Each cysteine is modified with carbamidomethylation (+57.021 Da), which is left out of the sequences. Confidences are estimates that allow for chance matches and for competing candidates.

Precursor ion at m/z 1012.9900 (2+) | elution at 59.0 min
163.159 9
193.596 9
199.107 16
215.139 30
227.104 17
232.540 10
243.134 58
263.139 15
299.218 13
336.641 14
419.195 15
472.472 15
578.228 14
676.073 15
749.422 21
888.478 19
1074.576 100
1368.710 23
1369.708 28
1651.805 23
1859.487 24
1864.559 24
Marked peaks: y7 at 749.422 | y10 at 1074.576 | y15 at 1651.805 | b2 at 243.134 | a2 at 215.139 | int(TP) at 199.107 | int(PE) at 227.104 | int(PEGYM) at 578.228
Putative peptide: ELMPEGYMPLDGSFTPIK
Conf.: high
Next best: none close
PTMs: none | Calculated mass: 2023.9635 Da | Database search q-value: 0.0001 | Source protein: DNA-directed RNA polymerase subunit alpha (rpoA, P56001) | Stretches of unproven order: E1-L2, P4-M8, P9-D11, G12-K18

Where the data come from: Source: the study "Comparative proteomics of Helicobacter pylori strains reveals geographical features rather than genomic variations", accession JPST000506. Conditions of this sample: organism: Helicobacter pylori. Digestion of the proteins employed trypsin.